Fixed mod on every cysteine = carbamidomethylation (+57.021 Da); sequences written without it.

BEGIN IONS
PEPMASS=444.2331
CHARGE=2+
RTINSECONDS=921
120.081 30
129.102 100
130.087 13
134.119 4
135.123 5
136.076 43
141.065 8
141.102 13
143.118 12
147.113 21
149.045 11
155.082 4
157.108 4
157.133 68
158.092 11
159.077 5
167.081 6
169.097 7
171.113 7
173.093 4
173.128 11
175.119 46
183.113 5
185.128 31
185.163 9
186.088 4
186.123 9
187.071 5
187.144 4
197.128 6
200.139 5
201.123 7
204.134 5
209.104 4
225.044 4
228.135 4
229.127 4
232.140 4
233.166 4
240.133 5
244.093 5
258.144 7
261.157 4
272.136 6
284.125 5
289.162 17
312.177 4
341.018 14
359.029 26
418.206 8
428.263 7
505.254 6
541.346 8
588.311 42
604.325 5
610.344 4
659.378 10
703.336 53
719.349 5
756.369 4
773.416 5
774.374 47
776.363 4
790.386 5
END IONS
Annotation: 157.108 is y1-H2O+, 157.133 is a2+, 158.092 is y1-NH3+, 175.119 is y1+, 185.128 is b2+, 244.093 is int(ADG), 272.136 is y2-NH3+, 289.162 is y2+, 418.206 is y3+, 588.311 is y5+, 703.336 is y6+, 756.369 is y7-H2O+, 774.374 is y7+
Interpretation: IADGLENR [secure, 99%]
Precursor mass error: +0.9 ppm
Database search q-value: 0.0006
Neutral mass: 886.452 Da

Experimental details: Proteolysis: trypsin. Data were collected with HCD fragmentation on Q Exactive HF.